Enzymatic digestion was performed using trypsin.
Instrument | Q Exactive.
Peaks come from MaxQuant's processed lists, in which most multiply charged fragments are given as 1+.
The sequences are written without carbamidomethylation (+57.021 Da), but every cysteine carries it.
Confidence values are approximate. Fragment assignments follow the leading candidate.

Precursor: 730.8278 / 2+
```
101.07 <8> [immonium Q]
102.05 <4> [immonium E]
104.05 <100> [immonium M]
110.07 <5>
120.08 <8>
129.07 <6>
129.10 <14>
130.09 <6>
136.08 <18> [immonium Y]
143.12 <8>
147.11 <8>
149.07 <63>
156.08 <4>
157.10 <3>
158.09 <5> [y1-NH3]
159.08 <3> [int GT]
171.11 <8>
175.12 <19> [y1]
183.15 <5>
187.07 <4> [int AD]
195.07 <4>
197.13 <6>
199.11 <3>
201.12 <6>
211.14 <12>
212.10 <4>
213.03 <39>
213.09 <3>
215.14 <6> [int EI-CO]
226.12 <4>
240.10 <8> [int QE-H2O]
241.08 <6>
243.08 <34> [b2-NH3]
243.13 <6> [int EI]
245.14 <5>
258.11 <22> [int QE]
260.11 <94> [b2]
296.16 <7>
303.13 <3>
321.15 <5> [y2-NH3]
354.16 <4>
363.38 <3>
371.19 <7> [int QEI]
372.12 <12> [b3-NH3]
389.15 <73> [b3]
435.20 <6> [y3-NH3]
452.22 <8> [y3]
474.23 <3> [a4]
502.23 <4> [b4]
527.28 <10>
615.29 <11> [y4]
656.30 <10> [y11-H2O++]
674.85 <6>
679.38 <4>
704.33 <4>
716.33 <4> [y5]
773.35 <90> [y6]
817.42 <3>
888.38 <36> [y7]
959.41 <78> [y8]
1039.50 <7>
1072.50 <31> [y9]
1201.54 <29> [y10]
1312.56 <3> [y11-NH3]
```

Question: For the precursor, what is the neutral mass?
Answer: Take the m/z, subtract 1.00728, multiply what remains by 2, and you get 1459.641 Da.

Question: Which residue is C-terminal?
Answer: Arginine (R)

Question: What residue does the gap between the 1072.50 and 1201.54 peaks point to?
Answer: A residue mass of 129.04, that of glutamate (E), matches the observed gap of 129.04.

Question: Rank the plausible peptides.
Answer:
#1 MQEIADGTYNYR [firm]

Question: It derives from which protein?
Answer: Ent3 protein (DASC09_011480, A0AAV5QI43, Saccharomycopsis crataegensis), residues 53 to 64.

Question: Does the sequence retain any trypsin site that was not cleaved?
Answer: None were missed.

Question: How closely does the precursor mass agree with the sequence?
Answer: m/z (calc) = 730.8274; error = +0.6 ppm.

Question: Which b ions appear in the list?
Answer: b2, b3 and b4.